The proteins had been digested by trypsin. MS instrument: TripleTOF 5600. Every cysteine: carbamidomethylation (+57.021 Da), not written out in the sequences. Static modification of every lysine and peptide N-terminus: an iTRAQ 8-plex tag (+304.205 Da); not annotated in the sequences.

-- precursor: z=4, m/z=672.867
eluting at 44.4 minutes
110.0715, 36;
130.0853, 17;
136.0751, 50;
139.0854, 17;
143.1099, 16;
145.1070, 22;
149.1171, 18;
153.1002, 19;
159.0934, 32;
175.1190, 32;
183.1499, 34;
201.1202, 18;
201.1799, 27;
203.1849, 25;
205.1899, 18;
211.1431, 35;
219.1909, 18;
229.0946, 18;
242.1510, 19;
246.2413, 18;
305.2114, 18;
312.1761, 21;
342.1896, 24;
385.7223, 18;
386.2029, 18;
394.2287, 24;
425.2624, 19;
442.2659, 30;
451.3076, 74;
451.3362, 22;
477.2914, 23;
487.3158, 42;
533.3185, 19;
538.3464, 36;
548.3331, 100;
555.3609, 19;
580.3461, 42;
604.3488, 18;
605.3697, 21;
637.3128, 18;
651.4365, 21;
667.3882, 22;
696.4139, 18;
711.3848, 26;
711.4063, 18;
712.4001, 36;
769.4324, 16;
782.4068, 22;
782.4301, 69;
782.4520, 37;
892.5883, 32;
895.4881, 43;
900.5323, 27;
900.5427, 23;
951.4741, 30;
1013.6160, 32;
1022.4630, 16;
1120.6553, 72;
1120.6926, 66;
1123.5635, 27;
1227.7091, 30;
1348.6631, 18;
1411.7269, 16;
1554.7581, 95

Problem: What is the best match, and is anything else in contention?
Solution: HLMTLIVDPLQTASVQWFER
Certainty: near certain

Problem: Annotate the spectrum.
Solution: 110.07 immonium H, 159.09 immonium W, 1013.62 b6, 175.12 y1, 1227.71 b8, 442.27 b1, 951.47 y7, 900.53 b5, 1123.56 y9, 394.23 b4++, 555.36 b2, 637.31 y4, 769.43 b4-H2O